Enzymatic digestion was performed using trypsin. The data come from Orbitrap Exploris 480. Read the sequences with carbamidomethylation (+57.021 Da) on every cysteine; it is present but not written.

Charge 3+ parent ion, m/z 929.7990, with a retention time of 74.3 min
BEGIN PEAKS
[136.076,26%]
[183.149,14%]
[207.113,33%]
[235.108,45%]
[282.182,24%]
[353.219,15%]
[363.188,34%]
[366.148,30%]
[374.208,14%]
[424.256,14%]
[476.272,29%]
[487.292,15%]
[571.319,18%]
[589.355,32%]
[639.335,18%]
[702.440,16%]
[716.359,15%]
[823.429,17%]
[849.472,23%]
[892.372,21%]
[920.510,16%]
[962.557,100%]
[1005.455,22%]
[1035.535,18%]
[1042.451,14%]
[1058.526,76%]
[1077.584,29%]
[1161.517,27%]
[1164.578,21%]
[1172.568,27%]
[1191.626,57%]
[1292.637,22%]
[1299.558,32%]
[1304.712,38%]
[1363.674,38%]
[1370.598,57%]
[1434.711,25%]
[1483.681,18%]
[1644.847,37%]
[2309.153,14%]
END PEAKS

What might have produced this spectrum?
AYMITDTDKMEAILNDPYILITDK
Confidence in the match: 99%

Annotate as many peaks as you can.
962.557 y8+, 1191.626 y10+, 1370.598 b12+, 235.108 b2+, 1304.712 y11+, 363.188 y3+, 207.113 a2+, 589.355 y5+, 1299.558 b11+, 366.148 b3+, 1077.584 y9+, 476.272 y4+, 136.076 Y immonium, 1483.681 b13+, 702.440 y6+, 487.292 internal PYIL, 2309.153 y20+, 374.208 internal PYI